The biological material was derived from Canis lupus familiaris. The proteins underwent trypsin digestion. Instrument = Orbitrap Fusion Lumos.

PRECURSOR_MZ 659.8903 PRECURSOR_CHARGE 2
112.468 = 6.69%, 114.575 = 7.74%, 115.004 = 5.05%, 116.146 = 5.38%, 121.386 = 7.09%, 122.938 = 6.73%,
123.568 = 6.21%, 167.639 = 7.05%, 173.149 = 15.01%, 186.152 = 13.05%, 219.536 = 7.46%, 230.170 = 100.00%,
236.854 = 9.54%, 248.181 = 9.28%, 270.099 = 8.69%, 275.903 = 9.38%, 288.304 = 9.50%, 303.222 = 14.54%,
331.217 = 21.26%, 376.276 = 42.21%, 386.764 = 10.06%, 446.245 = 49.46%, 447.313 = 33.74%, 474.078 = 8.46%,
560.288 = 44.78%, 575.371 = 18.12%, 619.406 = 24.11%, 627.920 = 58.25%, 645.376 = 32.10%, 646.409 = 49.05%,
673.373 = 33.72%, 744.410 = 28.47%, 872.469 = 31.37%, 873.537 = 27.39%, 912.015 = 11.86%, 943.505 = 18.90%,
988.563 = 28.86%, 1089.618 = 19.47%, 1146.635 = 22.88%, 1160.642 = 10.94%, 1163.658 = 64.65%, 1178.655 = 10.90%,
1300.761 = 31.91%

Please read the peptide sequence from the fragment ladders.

With a charge of 2+, the precursor at m/z 659.8903 amounts to 1317.766 Da as a neutral molecule.

y ladder from the C-terminus, baseline water + proton = 19.018:
y1 376.276: +357.258 = K(+229.16)
y2 447.313: +71.037 = A
y3 575.371: +128.058 = Q
y4 646.409: +71.038 = A
y6 873.537: +227.128 = possibly A + R, or L/I + N, or Q + V
y7 988.563: +115.026 = D
End of the y ladder to MH+: 330.21 = T with the terminal +229.16

Reading from the N-terminal end, the b series starts at a proton (1.007):
b1 331.217: +330.210 = T with the terminal +229.16
b2 446.245: +115.028 = D
b3 560.288: +114.043 = N
b4 673.373: +113.085 = L/I
b5 744.410: +71.037 = A
b6 872.469: +128.059 = Q
b7 943.505: +71.036 = A
MH+ minus water minus the last b ion: 357.26 = K(+229.16)

The sequence assigned to this spectrum is [+229.1629]-TDNLAQAK[+229.1629], and its computed mass is 1317.766 Da. Telling L from I takes more than these masses.

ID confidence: 0.99
Ion assignments:
| m/z | ion |
|---|---|
| 376.276 | y1 |
| 447.313 | y2 |
| 575.371 | y3 |
| 646.409 | y4 |
| 873.537 | y6 |
| 988.563 | y7 |
| 331.217 | b1 |
| 446.245 | b2 |
| 560.288 | b3 |
| 673.373 | b4 |
| 744.410 | b5 |
| 872.469 | b6 |
| 943.505 | b7 |
| 303.222 | a1 |
| 645.376 | a4 |
| 230.170 | cleaved tag |